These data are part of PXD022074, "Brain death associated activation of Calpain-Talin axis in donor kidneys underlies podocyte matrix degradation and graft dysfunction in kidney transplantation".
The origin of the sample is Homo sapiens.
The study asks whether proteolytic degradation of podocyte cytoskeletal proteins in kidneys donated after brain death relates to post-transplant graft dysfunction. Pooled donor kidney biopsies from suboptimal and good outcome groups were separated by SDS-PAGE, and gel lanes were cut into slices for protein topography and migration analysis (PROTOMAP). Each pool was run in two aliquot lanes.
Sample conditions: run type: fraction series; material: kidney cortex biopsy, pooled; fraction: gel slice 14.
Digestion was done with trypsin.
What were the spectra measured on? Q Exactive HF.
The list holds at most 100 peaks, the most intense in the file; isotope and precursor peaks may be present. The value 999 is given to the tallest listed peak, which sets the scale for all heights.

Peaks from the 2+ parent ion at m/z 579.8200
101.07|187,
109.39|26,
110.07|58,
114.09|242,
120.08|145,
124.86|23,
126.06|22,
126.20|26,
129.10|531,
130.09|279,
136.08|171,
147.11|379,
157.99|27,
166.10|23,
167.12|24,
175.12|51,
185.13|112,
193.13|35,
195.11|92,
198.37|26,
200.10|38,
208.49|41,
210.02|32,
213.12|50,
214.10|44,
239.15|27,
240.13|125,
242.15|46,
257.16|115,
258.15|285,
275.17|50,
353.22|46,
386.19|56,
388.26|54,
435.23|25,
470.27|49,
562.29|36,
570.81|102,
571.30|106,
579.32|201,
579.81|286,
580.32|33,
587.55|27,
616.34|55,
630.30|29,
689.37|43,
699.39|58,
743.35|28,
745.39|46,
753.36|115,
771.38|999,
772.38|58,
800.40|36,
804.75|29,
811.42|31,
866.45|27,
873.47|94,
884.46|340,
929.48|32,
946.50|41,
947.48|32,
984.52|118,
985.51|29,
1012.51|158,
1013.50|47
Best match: [Acetyl]-VATRWDIQK
Estimated confidence: 0.85
Runners-up: something else [0.15]
Molecular formula: C52H83N15O15
Precursor mass error: +5.3 ppm
Intensity explained: 74%
Observed mass: 1157.625 Da
Order not shown by the fragments: V1-A2, T3-R4, W5-D6
Interpreted peaks: 771.38: b6+, 129.10: y1-H2O+, 147.11: y1+, 884.46: b7+, 579.81: precursor++, 258.15: y2-NH3+, 130.09: y1-NH3+, 114.09: a1+, 101.07: immonium Q, 1012.51: b8+, 984.52: a8+, 753.36: b6-H2O+, 257.16: y2-H2O+, 185.13: a2+, 571.30: precursor-NH3++, 570.81: precursor-H2O++, 195.11: b2-H2O+, 772.38: b6+ 13C, 386.19: b6++, 388.26: y3+, 275.17: y2+, 213.12: b2+, 470.27: b4+, 242.15: internal-IQ, 689.37: y5+, 946.50: y7+, 580.32: precursor++ 13C, 929.48: y7-NH3+, 985.51: a8+ 13C, 866.45: b7-H2O+